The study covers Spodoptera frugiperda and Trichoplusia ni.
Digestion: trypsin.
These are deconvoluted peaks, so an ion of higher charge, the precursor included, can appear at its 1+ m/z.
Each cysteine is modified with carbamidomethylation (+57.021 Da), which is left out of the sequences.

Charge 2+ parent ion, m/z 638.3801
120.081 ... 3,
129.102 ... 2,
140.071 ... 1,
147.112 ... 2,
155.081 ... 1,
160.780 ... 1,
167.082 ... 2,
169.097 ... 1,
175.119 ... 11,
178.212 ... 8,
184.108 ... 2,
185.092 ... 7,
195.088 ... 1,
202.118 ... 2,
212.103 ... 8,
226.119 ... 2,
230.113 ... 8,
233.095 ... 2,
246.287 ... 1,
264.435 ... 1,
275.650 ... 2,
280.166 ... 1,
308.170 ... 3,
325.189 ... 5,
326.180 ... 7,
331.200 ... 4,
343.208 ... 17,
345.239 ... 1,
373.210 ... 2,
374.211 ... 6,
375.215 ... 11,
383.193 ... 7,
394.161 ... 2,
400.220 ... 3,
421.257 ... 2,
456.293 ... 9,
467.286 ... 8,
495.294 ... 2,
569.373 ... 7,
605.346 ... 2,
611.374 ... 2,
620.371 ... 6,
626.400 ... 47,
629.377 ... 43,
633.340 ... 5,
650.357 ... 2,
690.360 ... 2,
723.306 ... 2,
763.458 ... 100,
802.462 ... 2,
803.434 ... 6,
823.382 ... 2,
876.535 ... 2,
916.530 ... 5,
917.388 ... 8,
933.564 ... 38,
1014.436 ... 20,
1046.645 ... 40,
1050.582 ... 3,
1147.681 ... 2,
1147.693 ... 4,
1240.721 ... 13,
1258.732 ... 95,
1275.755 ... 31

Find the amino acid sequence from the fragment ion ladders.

In neutral form, the 2+ precursor at m/z 638.3801 has a mass of 1274.746 Da.

Reading the y ions from the C-terminus, with water plus a proton (19.018) as the start:
y1 175.119: +156.101 = R
y3 343.208: +168.089 = perhaps A + P (order unknown)
y4 456.293: +113.085 = L/I
y5 569.373: +113.080 = L/I
y6 626.400: +57.027 = G
y7 763.458: +137.058 = H
y8 876.535: +113.077 = L/I
y10 1046.645: +170.110 = perhaps A + V, or G + L/I (order unknown)
y11 1147.693: +101.048 = T
Subtracting the last y ion from MH+: 128.06 = Q

b series, read from the N-terminus, starting from a proton (1.007):
b2 230.113: +229.106 = perhaps Q + T (order unknown)
b4 400.220: +170.107 = perhaps A + V, or G + L/I (order unknown)
b6 650.357: +250.137 = perhaps H + L/I (order unknown)

Reading, N- to C-terminus: QT<gap 170.107>LHGLL<gap 168.089>R (unresolved stretches are given as masses). I and L are not distinguished.

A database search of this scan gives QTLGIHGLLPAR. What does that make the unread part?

The gap of 170.107 is LG, calculated 170.106.
The gap of 168.089 is PA, calculated 168.090.
Total: 1274.746 Da calculated, 1274.746 Da from the precursor.

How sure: 0.99
Fragment annotation: internal PA (169.097); y1 (175.119); internal HG (195.088); a2 (202.118); b2-H2O (212.103); b2 (230.113); internal GIH (308.170); b3-H2O (325.189); y3-NH3 (326.180); y3 (343.208); b4-NH3 (383.193); b4 (400.220); internal LGIH (421.257); y4 (456.293); b9++ (467.286); b5-H2O (495.294); y5 (569.373); y6 (626.400); prec-H2O++ (629.377); b6-NH3 (633.340); b6 (650.357); b7-NH3 (690.360); y7 (763.458); b8-H2O (802.462); b8-NH3 (803.434); y8 (876.535); b9-NH3 (916.530); y10 (1046.645); y11 (1147.693); prec (1275.755)